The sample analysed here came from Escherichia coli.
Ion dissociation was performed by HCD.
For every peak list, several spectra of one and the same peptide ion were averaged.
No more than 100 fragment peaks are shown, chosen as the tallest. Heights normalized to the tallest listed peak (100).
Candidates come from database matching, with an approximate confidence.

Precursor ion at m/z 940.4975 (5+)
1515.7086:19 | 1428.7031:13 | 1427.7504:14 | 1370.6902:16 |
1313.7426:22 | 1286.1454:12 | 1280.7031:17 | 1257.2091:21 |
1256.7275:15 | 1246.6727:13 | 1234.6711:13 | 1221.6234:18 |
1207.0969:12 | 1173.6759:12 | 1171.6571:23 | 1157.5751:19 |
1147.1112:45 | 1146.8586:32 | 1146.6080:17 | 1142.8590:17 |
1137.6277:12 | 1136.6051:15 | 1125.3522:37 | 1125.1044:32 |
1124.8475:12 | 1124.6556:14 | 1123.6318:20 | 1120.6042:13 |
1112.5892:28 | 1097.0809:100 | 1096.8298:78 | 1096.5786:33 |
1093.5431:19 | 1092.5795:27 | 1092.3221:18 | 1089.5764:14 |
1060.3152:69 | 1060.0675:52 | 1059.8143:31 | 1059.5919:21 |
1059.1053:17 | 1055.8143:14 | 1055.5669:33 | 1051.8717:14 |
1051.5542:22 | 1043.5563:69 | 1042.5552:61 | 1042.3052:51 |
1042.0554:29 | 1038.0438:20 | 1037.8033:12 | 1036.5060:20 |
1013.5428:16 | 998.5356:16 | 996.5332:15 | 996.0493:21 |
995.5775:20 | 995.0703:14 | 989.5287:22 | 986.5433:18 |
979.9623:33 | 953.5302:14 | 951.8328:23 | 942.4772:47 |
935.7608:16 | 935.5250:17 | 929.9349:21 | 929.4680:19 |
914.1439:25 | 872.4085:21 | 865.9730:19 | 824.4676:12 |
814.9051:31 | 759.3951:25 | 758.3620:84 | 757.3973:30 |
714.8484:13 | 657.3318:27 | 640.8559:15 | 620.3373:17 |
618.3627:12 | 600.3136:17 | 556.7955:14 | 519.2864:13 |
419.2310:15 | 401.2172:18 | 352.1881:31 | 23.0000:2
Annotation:
519.2864 y5
620.3373 y6
757.3973 y7
942.4772 y9
1055.5669 y10
1112.5892 y11
556.7955 y11 2+
600.3136 y12 2+
657.3318 y13 2+
1428.7031 y14
714.8484 y14 2+
1515.7086 y15
758.3620 y15 2+
814.9051 y16 2+
872.4085 y17 2+
929.9349 y18 2+
1093.5431 y21 2+
1286.1454 y24 2+
1427.7504 y27 2+
1013.5428 y29 3+
1051.8717 y30 3+
1089.5764 y31 3+
1370.6902 y40 3+
1257.2091 b25 2+
1313.7426 b26 2+
401.2172 y4-NH3
419.2310 internal-SIFA
Proposed peptide: ISIFAGQSGVGKSSLLN(+0.98)ALLGLQKEILTN(+0.98)DISDNSGLGQHTTTAAR
Conf.: good
PTMs: deamidation on N17 and deamidation on N29
Formula: C202H337N57O71
Cleavages seen: 21 of 45